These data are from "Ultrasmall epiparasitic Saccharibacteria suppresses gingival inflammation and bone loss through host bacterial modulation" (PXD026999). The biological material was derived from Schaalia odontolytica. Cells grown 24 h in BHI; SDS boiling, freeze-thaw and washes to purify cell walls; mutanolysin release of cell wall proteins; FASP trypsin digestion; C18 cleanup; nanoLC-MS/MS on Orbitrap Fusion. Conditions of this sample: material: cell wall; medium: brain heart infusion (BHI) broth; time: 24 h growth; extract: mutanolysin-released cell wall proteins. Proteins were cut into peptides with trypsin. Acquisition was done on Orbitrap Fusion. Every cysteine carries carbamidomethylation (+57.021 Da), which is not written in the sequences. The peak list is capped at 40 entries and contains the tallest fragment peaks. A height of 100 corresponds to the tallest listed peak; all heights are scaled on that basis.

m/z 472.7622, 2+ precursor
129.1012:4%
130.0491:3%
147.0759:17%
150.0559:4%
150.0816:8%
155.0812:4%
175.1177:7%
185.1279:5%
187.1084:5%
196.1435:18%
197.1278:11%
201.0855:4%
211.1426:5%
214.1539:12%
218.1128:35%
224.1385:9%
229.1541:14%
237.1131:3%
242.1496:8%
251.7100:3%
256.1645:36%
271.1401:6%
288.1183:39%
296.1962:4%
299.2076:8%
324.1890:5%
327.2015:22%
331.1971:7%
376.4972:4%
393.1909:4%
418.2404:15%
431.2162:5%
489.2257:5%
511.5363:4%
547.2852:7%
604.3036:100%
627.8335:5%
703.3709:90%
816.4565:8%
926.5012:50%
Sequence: QLVGETAAR
Match confidence: 99%
Modified residues: none | Formula: C39H69N13O14 | Error: +1.2 ppm | Intensity explained: 50% | Bonds covered: 6 of 8 | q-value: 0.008 | Protein: Large ribosomal subunit protein uL6 (rplF, A0A0V8RY56) | Position in protein: 141-149 | Organism: Schaalia odontolytica | Residues whose order the peaks leave open: T6-A8
Marked peaks:
129.1012:4% <?>
130.0491:3% <?>
147.0759:17% <?>
150.0559:4% <?>
150.0816:8% <?>
155.0812:4% <?>
175.1177:7% <y1>
185.1279:5% <?>
187.1084:5% <?>
196.1435:18% <?>
197.1278:11% <?>
201.0855:4% <?>
211.1426:5% <?>
214.1539:12% <a2>
218.1128:35% <?>
224.1385:9% <b2-H2O>
229.1541:14% <?>
237.1131:3% <?>
242.1496:8% <b2>
251.7100:3% <?>
256.1645:36% <?>
271.1401:6% <?>
288.1183:39% <GET internal>
296.1962:4% <?>
299.2076:8% <?>
324.1890:5% <b3-NH3>
327.2015:22% <?>
331.1971:7% <?>
376.4972:4% <?>
393.1909:4% <?>
418.2404:15% <y4>
431.2162:5% <?>
489.2257:5% <?>
511.5363:4% <?>
547.2852:7% <y5>
604.3036:100% <y6>
627.8335:5% <?>
703.3709:90% <y7>
816.4565:8% <y8>
926.5012:50% <?>